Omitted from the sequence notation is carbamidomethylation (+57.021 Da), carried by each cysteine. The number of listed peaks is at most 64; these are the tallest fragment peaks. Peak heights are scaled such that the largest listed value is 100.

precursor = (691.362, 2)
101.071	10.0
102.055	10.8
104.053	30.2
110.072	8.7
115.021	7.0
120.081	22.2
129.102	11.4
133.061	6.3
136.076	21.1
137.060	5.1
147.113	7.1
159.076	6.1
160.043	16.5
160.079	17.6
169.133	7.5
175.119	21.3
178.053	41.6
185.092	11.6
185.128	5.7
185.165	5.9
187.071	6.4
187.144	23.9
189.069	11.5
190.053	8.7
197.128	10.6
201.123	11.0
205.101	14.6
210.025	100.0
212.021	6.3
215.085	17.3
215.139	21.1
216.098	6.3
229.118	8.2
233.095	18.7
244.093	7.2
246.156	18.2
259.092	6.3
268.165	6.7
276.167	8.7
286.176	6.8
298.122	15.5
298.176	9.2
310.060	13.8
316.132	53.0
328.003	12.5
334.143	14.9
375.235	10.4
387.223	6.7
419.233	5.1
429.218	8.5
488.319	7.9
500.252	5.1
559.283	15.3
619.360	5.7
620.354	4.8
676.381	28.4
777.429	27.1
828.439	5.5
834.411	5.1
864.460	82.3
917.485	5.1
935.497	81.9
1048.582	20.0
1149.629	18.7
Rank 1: MTTLASTGMIVTR - confident
Modified residues: none
Molecular formula: C57H104N16O19S2
Calculated monoisotopic mass: 1380.7105 Da
Intensity explained: 56%
Source protein: EF-hand domain-containing protein (PLOB_00045306, A0ABN8PLS8)
Neutral mass: 1380.709 Da
Annotated peaks:
m/z 104.05: immonium M
m/z 159.08: int(AS)
m/z 175.12: y1
m/z 185.13: int(LA)
m/z 187.14: int(TL-CO)
m/z 189.07: int(GM)
m/z 197.13: int(TL-H2O)
m/z 201.12: int(VT)
m/z 205.10: a2
m/z 215.09: b2-H2O
m/z 215.14: int(TL)
m/z 233.10: b2
m/z 268.17: int(TLA-H2O)
m/z 276.17: y2
m/z 286.18: int(TLA)
m/z 316.13: b3-H2O
m/z 334.14: b3
m/z 375.24: y3
m/z 387.22: int(TTLA)
m/z 429.22: b4-H2O
m/z 488.32: y4
m/z 500.25: b5-H2O
m/z 619.36: y5
m/z 676.38: y6
m/z 777.43: y7
m/z 864.46: y8
m/z 917.49: y9-H2O
m/z 935.50: y9
m/z 1048.58: y10
m/z 1149.63: y11

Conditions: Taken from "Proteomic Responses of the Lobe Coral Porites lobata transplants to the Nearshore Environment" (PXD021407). Sample organism: Porites lobata. Recorded for this sample: material: coral fragment; extract: host S9 post-mitochondrial protein fraction, tryptic digest. Peptides were produced with trypsin as the protease. Fragmentation was carried out by HCD, with Q Exactive as the instrument.